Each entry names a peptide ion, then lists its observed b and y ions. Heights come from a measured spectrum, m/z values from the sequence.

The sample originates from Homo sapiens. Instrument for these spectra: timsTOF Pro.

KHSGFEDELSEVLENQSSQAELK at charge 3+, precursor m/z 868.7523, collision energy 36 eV
(389.239 91) (y3)
(460.277 55) (y4)
(502.754 13) (y9 2+)
(522.243 60) (b9 2+)
(565.759 99) (b10 2+)
(588.335 42) (y5)
(623.817 81) (y11 2+)
(630.281 83) (b11 2+)
(673.352 93) (y12 2+)
(675.367 67) (y6)
(679.815 52) (b12 2+)
(686.326 54) (b6)
(736.357 69) (b13 2+)
(737.873 52) (y13 2+)
(762.399 100) (y7)
(781.389 45) (y14 2+)
(800.878 81) (b14 2+)
(801.353 38) (b7)
(857.900 69) (b15 2+)
(890.458 47) (y8)
(921.929 63) (b16 2+)
(930.395 44) (b8)
(959.966 28) (y17 2+)
(965.445 60) (b17 2+)
(1004.501 69) (y9)
(1008.961 29) (b18 2+)
(1043.479 23) (b9)
(1072.990 43) (b19 2+)
(1108.509 31) (b20 2+)
(1130.511 25) (b10)
(1133.543 38) (y10)
(1170.048 55) (y21 2+)
(1173.030 82) (b21 2+)
(1246.627 21) (y11)
(1259.554 43) (b11)
(1345.696 20) (y12)
(1358.622 26) (b12)
(1471.706 30) (b13)
(1561.770 28) (y14)

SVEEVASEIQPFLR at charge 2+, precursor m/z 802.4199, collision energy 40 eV
(316.150 40) (b3)
(445.193 42) (b4)
(532.324 70) (y4)
(544.261 40) (b5)
(615.298 33) (b6)
(660.383 38) (y5)
(702.330 25) (b7)
(773.467 100) (y6)
(831.373 28) (b8)
(902.509 30) (y7)
(944.457 23) (b9)
(989.541 66) (y8)
(1060.579 72) (y9)
(1159.647 41) (y10)
(1288.690 15) (y11)
(1417.732 5) (y12)

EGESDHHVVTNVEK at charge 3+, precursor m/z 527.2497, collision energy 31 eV
(276.155 72) (y2)
(375.224 73) (y3)
(489.267 45) (y4)
(531.788 68) (y9 2+)
(546.241 84) (b10 2+)
(590.314 100) (y5)
(632.818 44) (y11 2+)
(689.383 67) (y6)
(725.850 67) (y13 2+)
(788.451 65) (y7)
(792.291 50) (b7)
(925.510 50) (y8)

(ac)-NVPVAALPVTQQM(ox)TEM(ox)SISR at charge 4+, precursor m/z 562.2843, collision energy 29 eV
(523.287 77) (b5)
(594.325 100) (b6)
(707.409 30) (b7)
(721.834 95) (y12 2+)
(770.361 46) (y13 2+)
(804.461 12) (b8)
(826.903 67) (y14 2+)
(986.428 45) (y8)

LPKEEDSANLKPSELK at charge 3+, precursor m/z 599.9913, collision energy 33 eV
(476.271 34) (y4)
(492.735 66) (b9 2+)
(500.295 100) (y9 2+)
(573.324 49) (y5)
(601.325 41) (y11 2+)
(665.846 65) (y12 2+)
(701.419 45) (y6)
(712.351 43) (b6)
(730.367 58) (y13 2+)
(814.503 52) (y7)
(928.546 49) (y8)
(984.463 62) (b9)
(1086.615 27) (y10)
(1459.728 35) (y13)

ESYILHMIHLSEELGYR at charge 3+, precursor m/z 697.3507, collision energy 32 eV
(552.278 76) (y9 2+)
(562.781 100) (b9 2+)
(619.324 50) (b10 2+)
(637.330 45) (y5)
(662.840 75) (b11 2+)
(674.340 55) (y11 2+)
(742.869 35) (y12 2+)
(743.372 47) (b6)
(766.373 59) (y6)
(799.411 85) (y13 2+)
(853.405 30) (y7)
(855.953 41) (y14 2+)
(937.485 44) (y15 2+)
(966.489 49) (y8)
(981.001 45) (y16 2+)
(987.497 25) (b8)
(1103.548 31) (y9)
(1124.556 35) (b9)

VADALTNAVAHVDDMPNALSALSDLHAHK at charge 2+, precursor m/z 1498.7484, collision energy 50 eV
(492.268 100) (y4)
(605.352 37) (y5)
(1063.553 20) (b11)
(1376.728 8) (y13)
(1523.716 24) (b15)